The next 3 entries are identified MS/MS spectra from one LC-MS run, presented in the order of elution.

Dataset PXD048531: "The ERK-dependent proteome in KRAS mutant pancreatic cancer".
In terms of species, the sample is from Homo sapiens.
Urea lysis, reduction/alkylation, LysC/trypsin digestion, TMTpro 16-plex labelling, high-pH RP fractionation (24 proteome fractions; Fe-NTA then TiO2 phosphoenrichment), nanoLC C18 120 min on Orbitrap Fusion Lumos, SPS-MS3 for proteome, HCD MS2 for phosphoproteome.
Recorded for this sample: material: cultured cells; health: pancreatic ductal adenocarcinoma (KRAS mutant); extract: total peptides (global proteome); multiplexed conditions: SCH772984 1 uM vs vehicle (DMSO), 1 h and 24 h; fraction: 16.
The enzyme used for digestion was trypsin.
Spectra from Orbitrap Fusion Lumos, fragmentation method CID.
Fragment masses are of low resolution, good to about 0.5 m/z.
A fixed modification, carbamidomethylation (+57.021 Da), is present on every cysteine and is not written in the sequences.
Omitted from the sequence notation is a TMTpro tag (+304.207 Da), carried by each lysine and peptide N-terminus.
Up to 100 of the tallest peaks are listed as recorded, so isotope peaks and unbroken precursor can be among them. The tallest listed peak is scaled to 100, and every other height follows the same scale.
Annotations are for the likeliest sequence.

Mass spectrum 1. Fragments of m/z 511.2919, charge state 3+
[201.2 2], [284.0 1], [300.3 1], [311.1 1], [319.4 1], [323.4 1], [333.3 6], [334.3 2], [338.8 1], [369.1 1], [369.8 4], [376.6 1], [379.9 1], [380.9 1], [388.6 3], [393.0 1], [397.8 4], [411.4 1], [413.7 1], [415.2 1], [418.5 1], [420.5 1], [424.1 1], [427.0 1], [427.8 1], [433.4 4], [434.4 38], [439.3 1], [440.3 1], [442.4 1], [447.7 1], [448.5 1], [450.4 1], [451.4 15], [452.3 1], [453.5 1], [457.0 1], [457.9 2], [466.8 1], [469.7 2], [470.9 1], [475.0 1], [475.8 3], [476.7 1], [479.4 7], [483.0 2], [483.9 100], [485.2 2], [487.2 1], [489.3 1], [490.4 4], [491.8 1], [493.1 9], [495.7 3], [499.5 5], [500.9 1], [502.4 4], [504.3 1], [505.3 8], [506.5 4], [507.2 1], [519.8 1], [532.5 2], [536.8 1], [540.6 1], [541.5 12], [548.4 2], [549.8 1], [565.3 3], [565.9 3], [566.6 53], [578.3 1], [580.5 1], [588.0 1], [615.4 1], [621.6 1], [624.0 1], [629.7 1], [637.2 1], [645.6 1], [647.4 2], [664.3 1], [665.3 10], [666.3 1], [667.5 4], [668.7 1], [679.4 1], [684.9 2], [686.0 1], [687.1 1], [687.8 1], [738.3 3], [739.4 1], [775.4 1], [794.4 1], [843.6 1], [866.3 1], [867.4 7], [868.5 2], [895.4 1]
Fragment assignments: 333.3 y3(2+) | 369.8 b4(2+) | 397.8 y4(2+) | 434.4 b5(2+) | 451.4 y1 | 452.3 y1 isotope | 483.9 b6(2+) | 505.3 parent-H2O(3+) | 541.5 b7(2+) | 566.6 y2 | 665.3 y3 | 666.3 y3 isotope | 667.5 b3 | 738.3 b4 | 739.4 b4 isotope | 867.4 b5 | 868.5 b5 isotope
Sequence: AYQAEVDK, probability 0.99
Molecular formula: C56[13C]14H112N12[15N]4O21 | Monoisotopic mass: 1530.8539 Da | Error: -0.0 ppm | Share of listed intensity explained: 71% | Bond coverage: 5 of 7 | Source protein: CAP-Gly domain-containing linker protein 2 (CLIP2, Q9UDT6)

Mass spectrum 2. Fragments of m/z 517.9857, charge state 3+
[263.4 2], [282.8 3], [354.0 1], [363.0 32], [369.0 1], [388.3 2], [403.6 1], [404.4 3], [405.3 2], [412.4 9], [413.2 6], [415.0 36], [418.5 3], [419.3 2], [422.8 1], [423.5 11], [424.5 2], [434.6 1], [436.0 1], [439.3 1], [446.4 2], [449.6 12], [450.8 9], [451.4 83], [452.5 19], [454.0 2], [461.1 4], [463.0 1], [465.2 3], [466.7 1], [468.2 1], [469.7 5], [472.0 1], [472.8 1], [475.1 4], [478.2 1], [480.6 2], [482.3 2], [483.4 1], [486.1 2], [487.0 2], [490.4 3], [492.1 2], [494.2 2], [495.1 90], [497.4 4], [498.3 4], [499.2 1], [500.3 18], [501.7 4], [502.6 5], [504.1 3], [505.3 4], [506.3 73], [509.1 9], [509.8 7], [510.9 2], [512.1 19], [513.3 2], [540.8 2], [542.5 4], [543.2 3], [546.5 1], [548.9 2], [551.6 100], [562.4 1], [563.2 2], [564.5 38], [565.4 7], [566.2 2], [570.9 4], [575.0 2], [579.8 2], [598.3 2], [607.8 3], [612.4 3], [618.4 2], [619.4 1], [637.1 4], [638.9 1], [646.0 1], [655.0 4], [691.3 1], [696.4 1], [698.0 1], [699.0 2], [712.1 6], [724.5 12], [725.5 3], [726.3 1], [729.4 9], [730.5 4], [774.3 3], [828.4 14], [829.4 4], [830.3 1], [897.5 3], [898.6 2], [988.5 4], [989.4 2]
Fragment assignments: 363.0 y3(2+) | 404.4 b1 | 412.4 y4(2+) | 415.0 b5(2+) | 451.4 y1 | 452.5 y1 isotope | 495.1 b6(2+) | 512.1 parent-H2O(3+) | 551.6 b7(2+) | 564.5 y2 | 565.4 y2 isotope | 724.5 y3 | 725.5 y3 isotope | 729.4 b4 | 730.5 b4 isotope | 828.4 b5 | 829.4 b5 isotope | 988.5 b6 | 989.4 b6 isotope
Sequence: VPLDVCLK, probability 0.99
Molecular formula: C58[13C]14H124N12[15N]4O18S | Monoisotopic mass: 1550.9351 Da | Error: +0.1 ppm | Share of listed intensity explained: 61% | Bond coverage: 5 of 7 | Source protein: Transcription initiation factor TFIID subunit 6 (TAF6, P49848)

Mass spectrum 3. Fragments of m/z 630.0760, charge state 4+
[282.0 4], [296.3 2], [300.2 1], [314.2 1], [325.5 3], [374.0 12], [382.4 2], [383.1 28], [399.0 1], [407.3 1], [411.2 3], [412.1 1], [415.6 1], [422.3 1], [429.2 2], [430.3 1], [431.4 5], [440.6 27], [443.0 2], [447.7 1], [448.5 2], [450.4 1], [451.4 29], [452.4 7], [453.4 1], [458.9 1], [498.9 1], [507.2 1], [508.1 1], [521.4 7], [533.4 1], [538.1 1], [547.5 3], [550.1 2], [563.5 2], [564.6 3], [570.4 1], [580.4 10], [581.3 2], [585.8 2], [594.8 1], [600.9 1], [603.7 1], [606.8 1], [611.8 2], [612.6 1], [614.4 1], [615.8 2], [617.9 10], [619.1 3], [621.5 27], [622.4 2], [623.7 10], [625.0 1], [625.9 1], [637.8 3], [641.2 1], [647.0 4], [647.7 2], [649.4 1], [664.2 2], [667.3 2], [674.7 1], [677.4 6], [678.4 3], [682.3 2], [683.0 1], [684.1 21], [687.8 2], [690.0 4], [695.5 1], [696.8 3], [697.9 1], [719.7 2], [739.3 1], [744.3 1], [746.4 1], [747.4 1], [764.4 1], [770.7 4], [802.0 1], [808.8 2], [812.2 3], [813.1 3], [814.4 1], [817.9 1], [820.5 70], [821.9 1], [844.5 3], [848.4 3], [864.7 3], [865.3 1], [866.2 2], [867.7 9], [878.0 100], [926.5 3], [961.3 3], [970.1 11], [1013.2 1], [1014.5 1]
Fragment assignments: 383.1 y4(2+) | 440.6 y5(2+) | 451.4 y1 | 452.4 y1 isotope | 580.4 y2 | 770.7 b10(2+)
Sequence: EFTMAEIEHFVDPSEK, probability 0.99
Molecular formula: C101[13C]14H175N21[15N]4O35S | Monoisotopic mass: 2516.2754 Da | Error: -0.2 ppm | Share of listed intensity explained: 20% | Bond coverage: 5 of 15 | Source protein: Glycine--tRNA ligase (GARS1, P41250)